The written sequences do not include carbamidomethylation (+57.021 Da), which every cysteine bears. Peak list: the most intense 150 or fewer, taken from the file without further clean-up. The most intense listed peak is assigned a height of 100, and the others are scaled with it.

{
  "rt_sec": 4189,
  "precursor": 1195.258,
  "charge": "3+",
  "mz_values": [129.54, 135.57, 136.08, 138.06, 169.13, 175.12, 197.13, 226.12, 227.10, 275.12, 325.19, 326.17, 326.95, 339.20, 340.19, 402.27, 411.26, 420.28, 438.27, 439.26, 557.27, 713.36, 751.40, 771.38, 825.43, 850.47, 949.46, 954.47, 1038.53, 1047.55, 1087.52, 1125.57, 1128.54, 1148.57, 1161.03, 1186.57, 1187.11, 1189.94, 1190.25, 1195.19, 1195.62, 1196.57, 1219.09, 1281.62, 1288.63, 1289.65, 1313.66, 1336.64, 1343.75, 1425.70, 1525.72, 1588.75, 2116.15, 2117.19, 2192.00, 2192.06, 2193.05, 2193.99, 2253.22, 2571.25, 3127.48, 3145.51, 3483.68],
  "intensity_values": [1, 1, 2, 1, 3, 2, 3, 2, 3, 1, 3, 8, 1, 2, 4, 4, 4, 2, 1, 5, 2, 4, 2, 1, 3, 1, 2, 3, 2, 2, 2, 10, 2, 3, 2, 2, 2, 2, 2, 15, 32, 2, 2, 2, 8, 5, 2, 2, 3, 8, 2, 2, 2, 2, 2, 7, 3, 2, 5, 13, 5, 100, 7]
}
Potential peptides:
* VPQ[Deamidated]IPFGSSVHIEPYTELYHYSTSVITSSSTR - 0.85
PTMs: deamidation on Q3; Calculated mass: 3582.7518 Da; Share of listed intensity explained: 61%; Cleavages seen: 14 of 31; From protein: Nidogen-1 (NID1, P14543); Location: 556-587; Observed mass: 3582.752 Da
Identified fragments:
175.12: y1
751.40: y7
850.47: y8
1038.53: y10
1125.57: y11
1288.63: y12
1425.70: y13
713.36: y13^2
1588.75: y14
2192.06: y19
1161.03: y20^2
2571.25: y22
3145.51: y28
197.13: b2
326.17: b3
439.26: b4
1148.57: b20^2
1087.52: y19-H2O^2
3127.48: y28-H2O
169.13: a2
411.26: a4
227.10: internal PQ[Deamidated]
340.19: internal PQ[Deamidated]I
136.08: Y immonium
2193.05: y19 13C

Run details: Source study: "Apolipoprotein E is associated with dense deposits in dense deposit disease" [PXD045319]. The sample is from Homo sapiens. Conditions of this sample: material: laser-microdissected glomeruli (FFPE kidney biopsy). Digested with trypsin.